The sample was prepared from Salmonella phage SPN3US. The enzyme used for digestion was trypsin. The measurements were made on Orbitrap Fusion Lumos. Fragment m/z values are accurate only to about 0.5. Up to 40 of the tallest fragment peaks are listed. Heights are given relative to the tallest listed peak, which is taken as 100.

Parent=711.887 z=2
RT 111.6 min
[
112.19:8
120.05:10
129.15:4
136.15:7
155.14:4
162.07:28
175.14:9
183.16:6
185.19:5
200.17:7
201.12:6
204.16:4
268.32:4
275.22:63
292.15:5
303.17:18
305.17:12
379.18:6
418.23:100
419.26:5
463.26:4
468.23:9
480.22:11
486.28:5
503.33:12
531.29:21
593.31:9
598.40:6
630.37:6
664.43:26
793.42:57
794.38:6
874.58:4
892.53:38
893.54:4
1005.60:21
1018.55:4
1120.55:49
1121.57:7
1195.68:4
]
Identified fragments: 418.23 b3, 275.22 a2, 793.42 y7, 1120.55 y10, 892.53 y8, 664.43 y6, 531.29 b4, 1005.60 y9, 303.17 b2, 503.33 a4 or y9++, 305.17 y2-NH3, 480.22 y4, 120.05 imm. F, 175.14 y1, 593.31 y5, 112.19 a1, 1121.57 y10 13C, 136.15 imm. Y, 630.37 b5, 379.18 y3, 794.38 y7 13C, 419.26 b3 13C, 463.26 y4-NH3, 893.54 y8 13C, 874.58 y8-H2O
Likeliest peptide: [Delta:H(2)C(2)]-IYDLVEAITGFR (likely, 80%)